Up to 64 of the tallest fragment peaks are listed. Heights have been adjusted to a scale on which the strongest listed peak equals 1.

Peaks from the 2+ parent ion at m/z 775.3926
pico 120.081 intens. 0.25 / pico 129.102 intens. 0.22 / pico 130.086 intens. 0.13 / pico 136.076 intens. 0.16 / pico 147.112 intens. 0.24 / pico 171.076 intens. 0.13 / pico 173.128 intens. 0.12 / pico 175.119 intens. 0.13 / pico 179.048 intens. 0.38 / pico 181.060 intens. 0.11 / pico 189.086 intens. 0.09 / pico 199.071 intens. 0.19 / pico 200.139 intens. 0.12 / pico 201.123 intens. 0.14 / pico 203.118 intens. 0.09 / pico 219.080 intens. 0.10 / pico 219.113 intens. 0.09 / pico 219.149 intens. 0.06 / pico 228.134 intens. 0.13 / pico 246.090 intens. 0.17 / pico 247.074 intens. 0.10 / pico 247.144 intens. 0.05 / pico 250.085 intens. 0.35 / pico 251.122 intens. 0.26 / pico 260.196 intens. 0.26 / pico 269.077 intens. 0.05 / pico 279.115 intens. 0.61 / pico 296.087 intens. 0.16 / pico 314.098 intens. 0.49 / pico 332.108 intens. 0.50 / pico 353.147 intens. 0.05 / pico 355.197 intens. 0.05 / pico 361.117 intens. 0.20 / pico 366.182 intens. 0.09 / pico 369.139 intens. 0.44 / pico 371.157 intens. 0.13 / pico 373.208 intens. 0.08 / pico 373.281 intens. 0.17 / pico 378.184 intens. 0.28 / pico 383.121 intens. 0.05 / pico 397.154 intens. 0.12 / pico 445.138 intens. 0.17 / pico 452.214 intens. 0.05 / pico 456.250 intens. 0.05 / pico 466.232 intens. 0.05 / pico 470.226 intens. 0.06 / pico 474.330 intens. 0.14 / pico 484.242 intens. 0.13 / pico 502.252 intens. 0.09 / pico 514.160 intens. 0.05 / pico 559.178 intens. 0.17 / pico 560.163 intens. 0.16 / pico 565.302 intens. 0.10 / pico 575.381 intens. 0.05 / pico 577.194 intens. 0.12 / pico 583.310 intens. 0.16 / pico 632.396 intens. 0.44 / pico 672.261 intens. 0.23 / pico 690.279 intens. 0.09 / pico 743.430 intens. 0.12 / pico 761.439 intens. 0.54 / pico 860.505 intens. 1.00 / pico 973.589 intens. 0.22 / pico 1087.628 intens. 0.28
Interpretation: ESDMNIVEGTTILK
Confidence in the match: 0.99
Modifications: none
Monoisotopic mass: 1548.7705 Da
Mass error: +0.1 ppm
Explained intensity: 58%
Backbone bonds with an ion: 11 of 13
Matched peaks: 147.112 is y1; 260.196 is y2; 373.281 is y3; 474.330 is y4; 575.381 is y5; 632.396 is y6; 761.439 is y7; 860.505 is y8; 973.589 is y9; 1087.628 is y10; 332.108 is b3; 577.194 is b5; 690.279 is b6; 129.102 is y1-H2O; 130.086 is y1-NH3; 743.430 is y7-H2O; 199.071 is b2-H2O; 314.098 is b3-H2O; 445.138 is b4-H2O; 559.178 is b5-H2O; 560.163 is b5-NH3; 672.261 is b6-H2O; 189.086 is a2; 200.139 is internal NI-CO; 219.080 is internal DM-CO; 228.134 is internal NI; 246.090 is internal MN; 247.074 is internal DM; 361.117 is internal DMN; 373.208 is internal GTTI

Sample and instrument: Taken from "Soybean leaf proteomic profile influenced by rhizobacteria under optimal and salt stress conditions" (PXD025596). Organism(s): Glycine max. Recorded for this sample: material: leaf; setting: growth chamber, vermiculite; time: 28 days after planting. Protease: trypsin. What were the spectra measured on? Q Exactive HF.